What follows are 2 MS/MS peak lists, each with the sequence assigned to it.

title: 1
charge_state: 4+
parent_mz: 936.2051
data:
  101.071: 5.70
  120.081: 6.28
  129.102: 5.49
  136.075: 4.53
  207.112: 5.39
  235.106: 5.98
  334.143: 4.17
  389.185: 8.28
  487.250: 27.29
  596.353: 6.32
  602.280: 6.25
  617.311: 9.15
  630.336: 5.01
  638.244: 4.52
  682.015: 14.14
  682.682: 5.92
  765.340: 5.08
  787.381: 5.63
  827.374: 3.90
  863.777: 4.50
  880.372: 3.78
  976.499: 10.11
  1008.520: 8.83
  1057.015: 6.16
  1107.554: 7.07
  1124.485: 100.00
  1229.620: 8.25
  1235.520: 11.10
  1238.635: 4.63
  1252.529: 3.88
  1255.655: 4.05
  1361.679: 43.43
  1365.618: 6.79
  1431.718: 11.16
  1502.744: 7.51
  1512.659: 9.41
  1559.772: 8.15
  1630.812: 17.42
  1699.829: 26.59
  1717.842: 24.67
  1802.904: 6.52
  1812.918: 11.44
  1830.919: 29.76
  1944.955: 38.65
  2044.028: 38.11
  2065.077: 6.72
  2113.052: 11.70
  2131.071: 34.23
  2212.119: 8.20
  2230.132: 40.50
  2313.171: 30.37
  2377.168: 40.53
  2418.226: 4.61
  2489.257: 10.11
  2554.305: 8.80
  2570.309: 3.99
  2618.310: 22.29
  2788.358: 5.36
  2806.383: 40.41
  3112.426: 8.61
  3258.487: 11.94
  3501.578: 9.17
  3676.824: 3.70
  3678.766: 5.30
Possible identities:
#1 RYC[+57.0215]VRPNSGIIDAGASINVSVM[+15.9949]LQPFDYDPNEK (confidence 99%)
Backbone bonds with an ion: 17 of 32
From protein: Vesicle-associated membrane protein-associated protein B/C (VAPB, O95292)
Residues whose order the peaks leave open: R1-D12, P25-F26, P30-K33
Assignments:
m/z 101.071: imm. Q
m/z 120.081: imm. F
m/z 129.102: y1-H2O
m/z 136.075: imm. Y
m/z 334.143: int SVM[+15.9949]
m/z 389.185: int M[+15.9949]LQ
m/z 487.250: y4
m/z 602.280: y5
m/z 638.244: int PFDYD
m/z 682.015: b19^3
m/z 765.340: y6
m/z 880.372: y7
m/z 1057.015: b20-H2O^2
m/z 1124.485: y9
m/z 1235.520: y10-NH3
m/z 1252.529: y10
m/z 1365.618: y11
m/z 1431.718: b12
m/z 1502.744: b13
m/z 1512.659: y12
m/z 1559.772: b14
m/z 1630.812: b15
m/z 1699.829: b16-H2O
m/z 1717.842: b16
m/z 1812.918: b17-H2O
m/z 1830.919: b17
m/z 1944.955: b18
m/z 2044.028: b19
m/z 2113.052: b20-H2O
m/z 2131.071: b20
m/z 2212.119: b21-H2O
m/z 2230.132: b21
m/z 2313.171: b22-CH4SO
m/z 2377.168: b22
m/z 2554.305: b24-CH4SO
m/z 2618.310: b24

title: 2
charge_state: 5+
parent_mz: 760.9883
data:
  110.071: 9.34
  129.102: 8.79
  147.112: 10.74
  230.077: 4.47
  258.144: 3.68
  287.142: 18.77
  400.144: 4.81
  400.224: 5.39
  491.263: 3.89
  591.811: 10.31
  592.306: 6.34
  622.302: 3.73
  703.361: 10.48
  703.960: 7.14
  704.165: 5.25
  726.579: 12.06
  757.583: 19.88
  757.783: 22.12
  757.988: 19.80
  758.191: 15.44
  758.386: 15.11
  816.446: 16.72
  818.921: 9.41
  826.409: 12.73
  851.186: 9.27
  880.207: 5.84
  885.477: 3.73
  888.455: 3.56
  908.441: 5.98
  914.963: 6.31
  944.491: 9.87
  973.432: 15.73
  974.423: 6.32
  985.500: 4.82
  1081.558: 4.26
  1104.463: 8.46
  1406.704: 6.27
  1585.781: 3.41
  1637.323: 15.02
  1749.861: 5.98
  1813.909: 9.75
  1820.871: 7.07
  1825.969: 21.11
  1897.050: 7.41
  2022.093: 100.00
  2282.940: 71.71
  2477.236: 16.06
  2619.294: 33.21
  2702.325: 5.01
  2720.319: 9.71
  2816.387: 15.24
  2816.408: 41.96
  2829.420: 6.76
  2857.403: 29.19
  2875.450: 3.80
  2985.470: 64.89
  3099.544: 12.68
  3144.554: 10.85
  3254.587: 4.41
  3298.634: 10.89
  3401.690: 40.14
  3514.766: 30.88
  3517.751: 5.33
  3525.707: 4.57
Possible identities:
#1 [+42.0106]-MLLEKDVNPGGKEETPGQRPAVTETHQLAELNEK (confidence 90%)
Backbone bonds with an ion: 13 of 33
From protein: Serine/arginine repetitive matrix protein 2 (SRRM2, Q9UQ35)
Residues whose order the peaks leave open: M1-L2, E4-K5, D6-N8, P9-K12, E13-E24, A29-E30, L31-N32
Assignments:
m/z 110.071: imm. H
m/z 129.102: y1-H2O
m/z 147.112: y1
m/z 258.144: y2-H2O
m/z 287.142: b2
m/z 400.224: b3
m/z 591.811: y10^2
m/z 703.361: y6
m/z 757.583: prec-NH3^5
m/z 757.783: prec-NH3^5+i
m/z 757.988: prec-NH3^5+2i
m/z 758.191: prec-NH3^5+3i
m/z 816.446: y7
m/z 826.409: y22^3
m/z 944.491: y8
m/z 985.500: b8
m/z 1081.558: y9
m/z 1820.871: b17-NH3
m/z 2477.236: y22
m/z 2619.294: b24
m/z 2702.325: b25-H2O
m/z 2720.319: b25
m/z 2816.408: y26
m/z 2829.420: a26
m/z 2857.403: b26
m/z 2985.470: b27
m/z 3144.554: y29
m/z 3254.587: y30-H2O
m/z 3298.634: b30
m/z 3401.690: y31
m/z 3514.766: y32
m/z 3525.707: b32

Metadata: The biological source of the sample is Homo sapiens. The protease here was trypsin. The instrument used was Q Exactive Plus. Fragments with a clear isotope pattern were recalculated as singly charged ions.